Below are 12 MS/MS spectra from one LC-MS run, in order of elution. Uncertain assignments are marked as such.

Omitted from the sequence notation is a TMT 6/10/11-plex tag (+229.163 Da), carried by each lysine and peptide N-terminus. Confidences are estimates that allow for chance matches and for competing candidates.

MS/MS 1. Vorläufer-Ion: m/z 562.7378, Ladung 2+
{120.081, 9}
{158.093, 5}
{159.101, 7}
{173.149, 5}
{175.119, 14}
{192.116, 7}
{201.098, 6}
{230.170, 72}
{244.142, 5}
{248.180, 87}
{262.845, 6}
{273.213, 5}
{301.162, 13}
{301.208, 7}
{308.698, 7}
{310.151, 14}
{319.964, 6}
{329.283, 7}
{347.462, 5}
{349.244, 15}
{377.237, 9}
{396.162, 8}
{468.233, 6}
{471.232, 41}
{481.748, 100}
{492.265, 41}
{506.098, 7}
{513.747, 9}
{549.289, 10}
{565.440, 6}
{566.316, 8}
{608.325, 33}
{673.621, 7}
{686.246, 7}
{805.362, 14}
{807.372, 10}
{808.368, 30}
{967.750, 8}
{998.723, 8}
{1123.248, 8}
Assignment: FDGSM[Oxidation]S[Phospho]R
Match confidence: more likely than not, 80%
Could also be: FDGS[Phospho]M[Oxidation]SR - less likely, 15%
Localization is not certain.
Identified fragments under the best match:
{120.081, 9} [imm. F]
{158.093, 5} [y1-NH3]
{159.101, 7} [none]
{173.149, 5} [none]
{175.119, 14} [y1]
{192.116, 7} [none]
{201.098, 6} [none]
{230.170, 72} [whole tag]
{244.142, 5} [y2-H3PO4]
{248.180, 87} [none]
{262.845, 6} [none]
{273.213, 5} [none]
{301.162, 13} [none]
{301.208, 7} [none]
{308.698, 7} [none]
{310.151, 14} [none]
{319.964, 6} [none]
{329.283, 7} [none]
{347.462, 5} [none]
{349.244, 15} [a1]
{377.237, 9} [b1]
{396.162, 8} [none]
{468.233, 6} [none]
{471.232, 41} [none]
{481.748, 100} [none]
{492.265, 41} [b2]
{506.098, 7} [none]
{513.747, 9} [precursor-H3PO4 2+]
{549.289, 10} [b3]
{565.440, 6} [none]
{566.316, 8} [none]
{608.325, 33} [none]
{673.621, 7} [none]
{686.246, 7} [none]
{805.362, 14} [none]
{807.372, 10} [none]
{808.368, 30} [none]
{967.750, 8} [none]
{998.723, 8} [none]
{1123.248, 8} [none]

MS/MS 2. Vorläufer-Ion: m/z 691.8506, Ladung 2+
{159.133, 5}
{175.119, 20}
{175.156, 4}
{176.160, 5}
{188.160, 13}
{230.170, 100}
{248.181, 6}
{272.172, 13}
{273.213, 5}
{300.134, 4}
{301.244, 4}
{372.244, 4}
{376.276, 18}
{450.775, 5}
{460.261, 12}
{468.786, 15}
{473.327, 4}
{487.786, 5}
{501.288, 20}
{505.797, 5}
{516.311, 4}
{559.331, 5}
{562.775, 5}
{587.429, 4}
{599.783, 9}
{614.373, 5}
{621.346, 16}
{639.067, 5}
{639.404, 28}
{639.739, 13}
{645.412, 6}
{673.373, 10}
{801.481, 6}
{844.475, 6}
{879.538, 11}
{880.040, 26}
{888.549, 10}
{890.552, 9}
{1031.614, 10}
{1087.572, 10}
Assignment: TEVNLGTS[Phospho]PR
Match confidence: more likely than not, 75%
Could also be: TEVNLGT[Phospho]SPR - less likely, 15%
Localization is not certain.
Identified fragments under the best match:
{159.133, 5} [none]
{175.119, 20} [y1]
{175.156, 4} [none]
{176.160, 5} [none]
{188.160, 13} [none]
{230.170, 100} [whole tag]
{248.181, 6} [none]
{272.172, 13} [y2]
{273.213, 5} [none]
{300.134, 4} [none]
{301.244, 4} [none]
{372.244, 4} [none]
{376.276, 18} [none]
{450.775, 5} [none]
{460.261, 12} [b2]
{468.786, 15} [none]
{473.327, 4} [none]
{487.786, 5} [none]
{501.288, 20} [none]
{505.797, 5} [none]
{516.311, 4} [none]
{559.331, 5} [b3]
{562.775, 5} [none]
{587.429, 4} [none]
{599.783, 9} [none]
{614.373, 5} [none]
{621.346, 16} [none]
{639.067, 5} [none]
{639.404, 28} [none]
{639.739, 13} [none]
{645.412, 6} [none]
{673.373, 10} [b4]
{801.481, 6} [none]
{844.475, 6} [none]
{879.538, 11} [none]
{880.040, 26} [none]
{888.549, 10} [none]
{890.552, 9} [none]
{1031.614, 10} [none]
{1087.572, 10} [none]

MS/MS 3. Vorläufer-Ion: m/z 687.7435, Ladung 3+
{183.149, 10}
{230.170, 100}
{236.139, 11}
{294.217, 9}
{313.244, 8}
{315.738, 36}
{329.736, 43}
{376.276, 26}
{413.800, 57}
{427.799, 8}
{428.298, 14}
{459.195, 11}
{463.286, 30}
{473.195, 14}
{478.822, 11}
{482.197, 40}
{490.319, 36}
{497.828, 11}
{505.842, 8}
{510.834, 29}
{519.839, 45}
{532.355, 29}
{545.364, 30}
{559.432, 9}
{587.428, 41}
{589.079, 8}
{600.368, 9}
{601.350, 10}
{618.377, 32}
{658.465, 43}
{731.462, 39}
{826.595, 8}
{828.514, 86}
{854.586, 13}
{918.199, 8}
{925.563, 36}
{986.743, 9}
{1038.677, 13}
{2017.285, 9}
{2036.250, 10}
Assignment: KAPVTT[Phospho]PPLQNK
Match confidence: more likely than not, 70%
Could also be: KAPVT[Phospho]TPPLQNK - less likely, 25%
Localization is not certain.
Identified fragments under the best match:
{183.149, 10} [none]
{230.170, 100} [whole tag]
{236.139, 11} [none]
{294.217, 9} [b1 2+]
{313.244, 8} [none]
{315.738, 36} [none]
{329.736, 43} [b2 2+]
{376.276, 26} [y1]
{413.800, 57} [none]
{427.799, 8} [b4 2+]
{428.298, 14} [none]
{459.195, 11} [none]
{463.286, 30} [y6 2+]
{473.195, 14} [none]
{478.822, 11} [none]
{482.197, 40} [none]
{490.319, 36} [y2]
{497.828, 11} [none]
{505.842, 8} [none]
{510.834, 29} [none]
{519.839, 45} [b6-H3PO4 2+]
{532.355, 29} [none]
{545.364, 30} [none]
{559.432, 9} [a1]
{587.428, 41} [b1]
{589.079, 8} [none]
{600.368, 9} [y3-H2O]
{601.350, 10} [y3-NH3]
{618.377, 32} [y3]
{658.465, 43} [b2]
{731.462, 39} [y4]
{826.595, 8} [a4]
{828.514, 86} [y5]
{854.586, 13} [b4]
{918.199, 8} [none]
{925.563, 36} [y6]
{986.743, 9} [none]
{1038.677, 13} [b6-H3PO4]
{2017.285, 9} [none]
{2036.250, 10} [none]

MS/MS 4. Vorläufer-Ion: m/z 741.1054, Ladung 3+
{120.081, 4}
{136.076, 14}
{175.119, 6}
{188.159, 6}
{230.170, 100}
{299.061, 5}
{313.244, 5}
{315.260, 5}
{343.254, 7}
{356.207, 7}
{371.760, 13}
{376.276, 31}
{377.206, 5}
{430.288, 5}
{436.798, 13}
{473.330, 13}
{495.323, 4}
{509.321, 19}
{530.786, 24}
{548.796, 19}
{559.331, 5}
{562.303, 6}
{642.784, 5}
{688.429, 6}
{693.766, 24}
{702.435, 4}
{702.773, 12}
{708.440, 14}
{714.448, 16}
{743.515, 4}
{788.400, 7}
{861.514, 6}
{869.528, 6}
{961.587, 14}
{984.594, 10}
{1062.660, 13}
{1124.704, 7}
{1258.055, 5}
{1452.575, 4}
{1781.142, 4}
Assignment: ISETKPPTS[Phospho]PLRK
Match confidence: more likely than not, 65%
Could also be: ISET[Phospho]KPPTSPLRK - less likely, 15%; ISETKPPT[Phospho]SPLRK - less likely, 15%
Localization is not certain.
Identified fragments under the best match:
{120.081, 4} [none]
{136.076, 14} [none]
{175.119, 6} [none]
{188.159, 6} [none]
{230.170, 100} [whole tag]
{299.061, 5} [none]
{313.244, 5} [none]
{315.260, 5} [a1]
{343.254, 7} [b1]
{356.207, 7} [none]
{371.760, 13} [y4 2+]
{376.276, 31} [y1]
{377.206, 5} [none]
{430.288, 5} [b2]
{436.798, 13} [none]
{473.330, 13} [none]
{495.323, 4} [none]
{509.321, 19} [b5 2+]
{530.786, 24} [none]
{548.796, 19} [none]
{559.331, 5} [b3]
{562.303, 6} [none]
{642.784, 5} [none]
{688.429, 6} [none]
{693.766, 24} [none]
{702.435, 4} [none]
{702.773, 12} [none]
{708.440, 14} [precursor-H3PO4 3+]
{714.448, 16} [none]
{743.515, 4} [none]
{788.400, 7} [none]
{861.514, 6} [none]
{869.528, 6} [none]
{961.587, 14} [none]
{984.594, 10} [none]
{1062.660, 13} [none]
{1124.704, 7} [none]
{1258.055, 5} [none]
{1452.575, 4} [none]
{1781.142, 4} [none]

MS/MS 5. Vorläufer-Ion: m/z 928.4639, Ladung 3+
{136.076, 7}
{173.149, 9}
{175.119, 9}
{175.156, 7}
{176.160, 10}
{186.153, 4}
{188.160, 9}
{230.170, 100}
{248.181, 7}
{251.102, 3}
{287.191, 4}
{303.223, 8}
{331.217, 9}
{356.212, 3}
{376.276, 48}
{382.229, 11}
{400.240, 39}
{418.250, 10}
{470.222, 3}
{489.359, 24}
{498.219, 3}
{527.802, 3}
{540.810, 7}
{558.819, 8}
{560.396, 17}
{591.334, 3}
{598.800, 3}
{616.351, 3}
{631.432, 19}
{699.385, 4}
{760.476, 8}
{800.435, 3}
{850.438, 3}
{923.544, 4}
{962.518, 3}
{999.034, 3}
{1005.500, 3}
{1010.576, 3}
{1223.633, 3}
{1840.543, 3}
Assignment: TSPEKDEM[Oxidation]AT[Phospho]ESYEAAIK
Match confidence: about even, 55%
Could also be: TS[Phospho]PEKDEM[Oxidation]ATESYEAAIK - less likely, 35%; TSPEKDEM[Oxidation]ATES[Phospho]YEAAIK - less likely, 5%
Localization is not certain.
Identified fragments under the best match:
{136.076, 7} [imm. Y]
{173.149, 9} [none]
{175.119, 9} [none]
{175.156, 7} [none]
{176.160, 10} [none]
{186.153, 4} [none]
{188.160, 9} [none]
{230.170, 100} [whole tag]
{248.181, 7} [none]
{251.102, 3} [int(SY)]
{287.191, 4} [none]
{303.223, 8} [a1]
{331.217, 9} [b1]
{356.212, 3} [none]
{376.276, 48} [y1]
{382.229, 11} [none]
{400.240, 39} [b2-H2O]
{418.250, 10} [b2]
{470.222, 3} [none]
{489.359, 24} [y2]
{498.219, 3} [none]
{527.802, 3} [none]
{540.810, 7} [none]
{558.819, 8} [b6 2+]
{560.396, 17} [y3]
{591.334, 3} [none]
{598.800, 3} [none]
{616.351, 3} [none]
{631.432, 19} [y4]
{699.385, 4} [int(PEKD)]
{760.476, 8} [y5]
{800.435, 3} [none]
{850.438, 3} [none]
{923.544, 4} [y6]
{962.518, 3} [none]
{999.034, 3} [none]
{1005.500, 3} [none]
{1010.576, 3} [y7]
{1223.633, 3} [none]
{1840.543, 3} [none]

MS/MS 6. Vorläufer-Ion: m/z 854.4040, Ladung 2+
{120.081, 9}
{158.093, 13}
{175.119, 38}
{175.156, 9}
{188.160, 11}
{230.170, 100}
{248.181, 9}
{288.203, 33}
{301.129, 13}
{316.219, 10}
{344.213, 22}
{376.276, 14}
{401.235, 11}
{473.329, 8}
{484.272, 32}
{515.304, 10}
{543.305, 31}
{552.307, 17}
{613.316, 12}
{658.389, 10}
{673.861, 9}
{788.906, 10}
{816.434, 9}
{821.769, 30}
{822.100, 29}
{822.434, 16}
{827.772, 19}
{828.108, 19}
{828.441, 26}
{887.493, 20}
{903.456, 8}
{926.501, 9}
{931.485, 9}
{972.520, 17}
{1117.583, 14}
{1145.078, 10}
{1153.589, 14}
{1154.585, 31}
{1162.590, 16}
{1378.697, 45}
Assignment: GLDIDTAGHHY[Phospho]TV
Match confidence: less likely, 30%
Could also be: GLDIDTAGHHYT[Phospho]V - less likely, 30%
Localization is not certain.
Identified fragments under the best match:
{120.081, 9} [none]
{158.093, 13} [none]
{175.119, 38} [none]
{175.156, 9} [none]
{188.160, 11} [none]
{230.170, 100} [whole tag]
{248.181, 9} [none]
{288.203, 33} [none]
{301.129, 13} [none]
{316.219, 10} [none]
{344.213, 22} [none]
{376.276, 14} [none]
{401.235, 11} [none]
{473.329, 8} [none]
{484.272, 32} [none]
{515.304, 10} [b3]
{543.305, 31} [none]
{552.307, 17} [none]
{613.316, 12} [none]
{658.389, 10} [none]
{673.861, 9} [none]
{788.906, 10} [none]
{816.434, 9} [none]
{821.769, 30} [none]
{822.100, 29} [none]
{822.434, 16} [none]
{827.772, 19} [none]
{828.108, 19} [none]
{828.441, 26} [none]
{887.493, 20} [none]
{903.456, 8} [none]
{926.501, 9} [none]
{931.485, 9} [none]
{972.520, 17} [b8]
{1117.583, 14} [none]
{1145.078, 10} [none]
{1153.589, 14} [none]
{1154.585, 31} [none]
{1162.590, 16} [none]
{1378.697, 45} [none]

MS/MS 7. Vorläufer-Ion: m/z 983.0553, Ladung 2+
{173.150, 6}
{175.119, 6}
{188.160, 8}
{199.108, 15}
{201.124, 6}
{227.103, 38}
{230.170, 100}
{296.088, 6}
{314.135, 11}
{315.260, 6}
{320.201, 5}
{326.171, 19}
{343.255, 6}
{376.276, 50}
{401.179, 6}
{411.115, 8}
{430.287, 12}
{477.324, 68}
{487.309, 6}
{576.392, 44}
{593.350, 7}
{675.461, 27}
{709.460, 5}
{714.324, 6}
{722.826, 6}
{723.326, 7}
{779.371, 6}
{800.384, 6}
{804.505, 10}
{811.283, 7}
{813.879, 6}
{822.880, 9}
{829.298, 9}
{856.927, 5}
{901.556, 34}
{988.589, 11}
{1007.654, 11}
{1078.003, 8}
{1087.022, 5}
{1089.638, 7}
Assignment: LSYPTS[Phospho]PALPKPR
Match confidence: about even, 55%
Could also be: LSYPT[Phospho]SPALPKPR - less likely, 35%
Localization is not certain.
Identified fragments under the best match:
{173.150, 6} [none]
{175.119, 6} [y1]
{188.160, 8} [none]
{199.108, 15} [none]
{201.124, 6} [none]
{227.103, 38} [none]
{230.170, 100} [whole tag]
{296.088, 6} [none]
{314.135, 11} [none]
{315.260, 6} [a1]
{320.201, 5} [none]
{326.171, 19} [none]
{343.255, 6} [b1]
{376.276, 50} [none]
{401.179, 6} [none]
{411.115, 8} [none]
{430.287, 12} [b2]
{477.324, 68} [none]
{487.309, 6} [none]
{576.392, 44} [none]
{593.350, 7} [b3]
{675.461, 27} [none]
{709.460, 5} [y4-NH3]
{714.324, 6} [none]
{722.826, 6} [none]
{723.326, 7} [none]
{779.371, 6} [none]
{800.384, 6} [none]
{804.505, 10} [none]
{811.283, 7} [none]
{813.879, 6} [none]
{822.880, 9} [none]
{829.298, 9} [none]
{856.927, 5} [none]
{901.556, 34} [none]
{988.589, 11} [none]
{1007.654, 11} [y7]
{1078.003, 8} [none]
{1087.022, 5} [none]
{1089.638, 7} [none]

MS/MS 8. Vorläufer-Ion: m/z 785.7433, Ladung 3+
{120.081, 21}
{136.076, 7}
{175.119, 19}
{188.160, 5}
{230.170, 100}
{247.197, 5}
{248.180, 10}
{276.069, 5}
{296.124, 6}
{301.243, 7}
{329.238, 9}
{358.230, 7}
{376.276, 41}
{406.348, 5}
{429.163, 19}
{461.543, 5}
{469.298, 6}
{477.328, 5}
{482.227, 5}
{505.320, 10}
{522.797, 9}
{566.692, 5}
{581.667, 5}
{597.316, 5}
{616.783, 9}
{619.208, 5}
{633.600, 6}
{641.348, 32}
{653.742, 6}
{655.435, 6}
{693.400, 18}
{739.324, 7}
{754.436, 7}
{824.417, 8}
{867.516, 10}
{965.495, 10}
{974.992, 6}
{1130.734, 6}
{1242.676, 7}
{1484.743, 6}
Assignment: VAS[Phospho]GDILPSEDAVVSTEK
Match confidence: highly likely, 90%
Identified fragments:
{120.081, 21} [none]
{136.076, 7} [none]
{175.119, 19} [none]
{188.160, 5} [none]
{230.170, 100} [whole tag]
{247.197, 5} [none]
{248.180, 10} [none]
{276.069, 5} [none]
{296.124, 6} [none]
{301.243, 7} [a1]
{329.238, 9} [b1]
{358.230, 7} [none]
{376.276, 41} [y1]
{406.348, 5} [none]
{429.163, 19} [int(PSED)]
{461.543, 5} [none]
{469.298, 6} [b3-H3PO4]
{477.328, 5} [none]
{482.227, 5} [none]
{505.320, 10} [y2]
{522.797, 9} [none]
{566.692, 5} [none]
{581.667, 5} [none]
{597.316, 5} [none]
{616.783, 9} [none]
{619.208, 5} [none]
{633.600, 6} [none]
{641.348, 32} [b5-H3PO4]
{653.742, 6} [none]
{655.435, 6} [none]
{693.400, 18} [y4]
{739.324, 7} [b5]
{754.436, 7} [b6-H3PO4]
{824.417, 8} [none]
{867.516, 10} [b7-H3PO4]
{965.495, 10} [b7]
{974.992, 6} [none]
{1130.734, 6} [none]
{1242.676, 7} [none]
{1484.743, 6} [none]

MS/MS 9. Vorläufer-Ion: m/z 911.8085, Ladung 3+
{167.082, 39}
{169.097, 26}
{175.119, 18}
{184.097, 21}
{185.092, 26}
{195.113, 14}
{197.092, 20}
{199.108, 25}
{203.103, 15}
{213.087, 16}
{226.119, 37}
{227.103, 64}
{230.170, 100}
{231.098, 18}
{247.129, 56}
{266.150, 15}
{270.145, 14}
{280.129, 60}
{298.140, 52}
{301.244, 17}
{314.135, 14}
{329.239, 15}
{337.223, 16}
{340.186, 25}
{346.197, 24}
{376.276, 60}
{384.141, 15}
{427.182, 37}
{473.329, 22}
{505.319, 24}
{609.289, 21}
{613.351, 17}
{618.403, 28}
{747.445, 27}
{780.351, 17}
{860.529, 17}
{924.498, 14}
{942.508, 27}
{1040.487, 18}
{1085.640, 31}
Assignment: VSS[Phospho]QSIEPPAVEDPQIELEK
Match confidence: about even, 50%
Could also be: VS[Phospho]SQSIEPPAVEDPQIELEK - less likely, 30%; VSSQS[Phospho]IEPPAVEDPQIELEK - less likely, 5%
Localization is not certain.
Identified fragments under the best match:
{167.082, 39} [none]
{169.097, 26} [none]
{175.119, 18} [none]
{184.097, 21} [none]
{185.092, 26} [none]
{195.113, 14} [none]
{197.092, 20} [none]
{199.108, 25} [none]
{203.103, 15} [none]
{213.087, 16} [none]
{226.119, 37} [none]
{227.103, 64} [none]
{230.170, 100} [whole tag]
{231.098, 18} [none]
{247.129, 56} [none]
{266.150, 15} [int(PPA)]
{270.145, 14} [none]
{280.129, 60} [none]
{298.140, 52} [none]
{301.244, 17} [a1]
{314.135, 14} [none]
{329.239, 15} [b1]
{337.223, 16} [none]
{340.186, 25} [int(IEP)]
{346.197, 24} [none]
{376.276, 60} [y1]
{384.141, 15} [none]
{427.182, 37} [none]
{473.329, 22} [none]
{505.319, 24} [y2]
{609.289, 21} [int(PPAVED)]
{613.351, 17} [b4-H3PO4]
{618.403, 28} [y3]
{747.445, 27} [y4]
{780.351, 17} [b5-H2O]
{860.529, 17} [y5]
{924.498, 14} [none]
{942.508, 27} [b7-H3PO4]
{1040.487, 18} [b7]
{1085.640, 31} [y7]

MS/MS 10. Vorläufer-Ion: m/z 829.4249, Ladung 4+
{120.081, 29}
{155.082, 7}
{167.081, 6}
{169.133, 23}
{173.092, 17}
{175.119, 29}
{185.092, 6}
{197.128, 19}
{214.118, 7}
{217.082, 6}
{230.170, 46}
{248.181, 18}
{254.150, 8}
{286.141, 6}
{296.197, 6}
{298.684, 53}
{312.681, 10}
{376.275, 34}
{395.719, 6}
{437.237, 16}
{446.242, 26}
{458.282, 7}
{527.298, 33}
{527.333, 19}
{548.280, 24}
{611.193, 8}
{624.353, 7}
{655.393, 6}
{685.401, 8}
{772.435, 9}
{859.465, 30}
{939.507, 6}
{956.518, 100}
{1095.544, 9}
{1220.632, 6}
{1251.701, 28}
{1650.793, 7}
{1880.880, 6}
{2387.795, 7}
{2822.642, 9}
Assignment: DLS[Phospho]PPSTADAVNVTATDVPVVPSSSAPGVVR
Match confidence: highly likely, 90%
Identified fragments:
{120.081, 29} [none]
{155.082, 7} [int(PG)]
{167.081, 6} [int(PS-H2O)]
{169.133, 23} [int(VP-CO)]
{173.092, 17} [int(TA)]
{175.119, 29} [y1]
{185.092, 6} [int(PS)]
{197.128, 19} [int(VP)]
{214.118, 7} [int(VN)]
{217.082, 6} [int(TD)]
{230.170, 46} [whole tag]
{248.181, 18} [none]
{254.150, 8} [int(PGV)]
{286.141, 6} [int(PST)]
{296.197, 6} [int(VPV)]
{298.684, 53} [none]
{312.681, 10} [none]
{376.275, 34} [none]
{395.719, 6} [none]
{437.237, 16} [none]
{446.242, 26} [none]
{458.282, 7} [b2]
{527.298, 33} [b3-H3PO4]
{527.333, 19} [y5]
{548.280, 24} [none]
{611.193, 8} [none]
{624.353, 7} [b4-H3PO4]
{655.393, 6} [none]
{685.401, 8} [y7]
{772.435, 9} [y8]
{859.465, 30} [y9]
{939.507, 6} [none]
{956.518, 100} [y10]
{1095.544, 9} [b9-H3PO4]
{1220.632, 6} [none]
{1251.701, 28} [y13]
{1650.793, 7} [none]
{1880.880, 6} [none]
{2387.795, 7} [none]
{2822.642, 9} [none]

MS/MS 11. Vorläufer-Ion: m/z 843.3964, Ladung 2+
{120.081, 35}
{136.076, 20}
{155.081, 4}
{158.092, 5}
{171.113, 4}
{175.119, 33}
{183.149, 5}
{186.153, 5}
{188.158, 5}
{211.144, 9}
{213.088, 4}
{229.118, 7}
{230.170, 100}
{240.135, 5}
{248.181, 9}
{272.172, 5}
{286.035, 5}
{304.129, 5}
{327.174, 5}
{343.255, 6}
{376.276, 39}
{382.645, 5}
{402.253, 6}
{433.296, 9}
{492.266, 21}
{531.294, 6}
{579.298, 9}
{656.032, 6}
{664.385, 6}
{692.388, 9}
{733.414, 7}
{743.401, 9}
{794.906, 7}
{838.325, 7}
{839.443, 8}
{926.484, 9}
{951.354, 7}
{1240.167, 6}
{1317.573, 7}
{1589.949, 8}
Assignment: FDSLFSPSSFS[Phospho]R
Match confidence: less likely, 35%
Could also be: FDSLFSPS[Phospho]SFSR - less likely, 35%; FDSLFSPSS[Phospho]FSR - less likely, 25%; FDSLFS[Phospho]PSSFSR - less likely, 5%
Localization is not certain.
Identified fragments under the best match:
{120.081, 35} [imm. F]
{136.076, 20} [none]
{155.081, 4} [none]
{158.092, 5} [y1-NH3]
{171.113, 4} [none]
{175.119, 33} [y1]
{183.149, 5} [none]
{186.153, 5} [none]
{188.158, 5} [none]
{211.144, 9} [none]
{213.088, 4} [none]
{229.118, 7} [none]
{230.170, 100} [whole tag]
{240.135, 5} [none]
{248.181, 9} [none]
{272.172, 5} [none]
{286.035, 5} [none]
{304.129, 5} [none]
{327.174, 5} [none]
{343.255, 6} [none]
{376.276, 39} [none]
{382.645, 5} [none]
{402.253, 6} [none]
{433.296, 9} [none]
{492.266, 21} [b2]
{531.294, 6} [none]
{579.298, 9} [b3]
{656.032, 6} [none]
{664.385, 6} [a4]
{692.388, 9} [b4]
{733.414, 7} [none]
{743.401, 9} [none]
{794.906, 7} [none]
{838.325, 7} [none]
{839.443, 8} [none]
{926.484, 9} [b6]
{951.354, 7} [none]
{1240.167, 6} [none]
{1317.573, 7} [none]
{1589.949, 8} [none]

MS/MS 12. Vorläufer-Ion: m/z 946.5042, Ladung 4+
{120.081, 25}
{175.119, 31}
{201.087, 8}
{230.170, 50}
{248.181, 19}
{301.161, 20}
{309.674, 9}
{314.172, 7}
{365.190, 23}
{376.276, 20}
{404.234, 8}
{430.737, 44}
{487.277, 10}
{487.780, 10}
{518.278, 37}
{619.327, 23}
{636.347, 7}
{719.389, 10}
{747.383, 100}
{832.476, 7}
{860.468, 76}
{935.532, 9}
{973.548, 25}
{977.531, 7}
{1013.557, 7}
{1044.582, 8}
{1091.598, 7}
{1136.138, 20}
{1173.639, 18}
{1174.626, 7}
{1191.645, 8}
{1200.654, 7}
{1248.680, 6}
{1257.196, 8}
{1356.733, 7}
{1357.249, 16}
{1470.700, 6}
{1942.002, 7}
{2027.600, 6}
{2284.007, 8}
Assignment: SSNTQLLAELEALSENLYQKPQVS[Phospho]VGNRR
Match confidence: more likely than not, 80%
Could also be: SSNTQLLAELEALS[Phospho]ENLYQKPQVSVGNRR - less likely, 5%
Localization is not certain.
Identified fragments under the best match:
{120.081, 25} [none]
{175.119, 31} [y1]
{201.087, 8} [int(AE)]
{230.170, 50} [whole tag]
{248.181, 19} [none]
{301.161, 20} [none]
{309.674, 9} [none]
{314.172, 7} [int(LAE)]
{365.190, 23} [none]
{376.276, 20} [none]
{404.234, 8} [b2]
{430.737, 44} [none]
{487.277, 10} [none]
{487.780, 10} [none]
{518.278, 37} [b3]
{619.327, 23} [b4]
{636.347, 7} [none]
{719.389, 10} [a5]
{747.383, 100} [b5]
{832.476, 7} [a6]
{860.468, 76} [b6]
{935.532, 9} [y14-H3PO4 2+]
{973.548, 25} [b7]
{977.531, 7} [none]
{1013.557, 7} [none]
{1044.582, 8} [b8]
{1091.598, 7} [none]
{1136.138, 20} [none]
{1173.639, 18} [b9]
{1174.626, 7} [none]
{1191.645, 8} [none]
{1200.654, 7} [none]
{1248.680, 6} [none]
{1257.196, 8} [none]
{1356.733, 7} [y22-H3PO4 2+]
{1357.249, 16} [none]
{1470.700, 6} [none]
{1942.002, 7} [none]
{2027.600, 6} [none]
{2284.007, 8} [none]

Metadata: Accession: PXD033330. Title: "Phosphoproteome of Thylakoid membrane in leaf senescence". Sample origin: Arabidopsis thaliana. Sample conditions: material: leaf thylakoid membrane; extract: phosphopeptides (Fe3+-NTA IMAC enrichment); fraction: 03. Proteins were subjected to digestion with trypsin. Acquisition instrument: Q Exactive.